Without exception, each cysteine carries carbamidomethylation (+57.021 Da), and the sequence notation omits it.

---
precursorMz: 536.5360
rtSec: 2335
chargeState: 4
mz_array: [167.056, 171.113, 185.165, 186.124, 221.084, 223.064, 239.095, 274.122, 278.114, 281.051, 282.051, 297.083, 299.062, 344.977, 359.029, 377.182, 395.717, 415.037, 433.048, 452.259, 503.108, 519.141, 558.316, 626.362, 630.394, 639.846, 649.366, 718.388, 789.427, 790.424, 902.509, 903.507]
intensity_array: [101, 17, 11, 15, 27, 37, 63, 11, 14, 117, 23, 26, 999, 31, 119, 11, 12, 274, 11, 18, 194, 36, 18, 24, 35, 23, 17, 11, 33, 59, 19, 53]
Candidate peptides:
  LVHADLSEYNVLYHQK(hib)K - 35%
Identified fragments:
- y5, 789.427
- y4, 626.362
- y9(2+), 639.846
- y6, 902.509
- y8(2+), 558.316
- b6, 649.366
- a2, 185.165
- b7-18, 718.388

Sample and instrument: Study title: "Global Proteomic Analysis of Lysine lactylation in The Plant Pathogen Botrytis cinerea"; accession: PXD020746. Sample conditions: organism: Botrytis cinerea; strain: B05.10; material: mycelium; genotype: wild type; medium: YEPD; extract: anti-lactyllysine enriched tryptic peptides. enzyme=trypsin. Acquisition details: instrument Q Exactive HF, fragmentation HCD.